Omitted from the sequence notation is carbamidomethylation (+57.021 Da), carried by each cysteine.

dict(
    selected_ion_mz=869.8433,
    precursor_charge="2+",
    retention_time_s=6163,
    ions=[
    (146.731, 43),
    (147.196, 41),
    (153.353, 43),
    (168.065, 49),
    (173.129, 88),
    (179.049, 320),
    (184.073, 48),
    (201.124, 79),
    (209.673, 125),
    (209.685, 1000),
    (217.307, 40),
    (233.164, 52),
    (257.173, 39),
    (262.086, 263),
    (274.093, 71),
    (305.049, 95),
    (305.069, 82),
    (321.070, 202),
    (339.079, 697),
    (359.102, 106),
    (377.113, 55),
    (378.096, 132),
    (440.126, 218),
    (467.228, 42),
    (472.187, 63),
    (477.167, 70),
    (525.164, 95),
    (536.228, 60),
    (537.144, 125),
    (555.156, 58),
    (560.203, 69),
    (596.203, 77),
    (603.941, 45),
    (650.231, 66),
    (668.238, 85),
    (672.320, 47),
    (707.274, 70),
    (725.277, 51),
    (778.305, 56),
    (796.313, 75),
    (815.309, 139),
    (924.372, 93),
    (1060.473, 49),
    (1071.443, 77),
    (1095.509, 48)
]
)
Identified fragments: 179.049 = y1 +C, 339.079 = y2 +C, 440.126 = y3 +T, 555.156 = y4 +D, 668.238 = y5 +L, 815.309 = y6 +F, 201.124 = b2 +TV, 725.277 = b6, 796.313 = b7 +A, 924.372 = b8 +Q, 1071.443 = b9 +F, 321.070 = y2-H2O, 537.144 = y4-H2O, 650.231 = y5-H2O, 560.203 = b5-H2O, 707.274 = b6-H2O, 778.305 = b7-H2O, 173.129 = a2, 262.086 = int. TC, 359.102 = int. DTC-H2O, 377.113 = int. DTC, 378.096 = int. M(+15.99)DD, 477.167 = int. VM(+15.99)DD, 525.164 = int. M(+15.99)DDF
Top hit: TVM(+15.99)DDFAQFLDTCC, probability 99%
Modified residues: oxidation on M3
Intensity explained: 60%
Cleavages seen: 9 of 13
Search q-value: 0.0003
Species: Mus musculus
Residues whose order the peaks leave open: T1-V2, M3-F6

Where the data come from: Organism of origin: Mus musculus. Sample conditions: material: cerebrospinal fluid. The proteins underwent trypsin digestion. The measurements used Q Exactive HF as the mass spectrometer and HCD for fragmentation.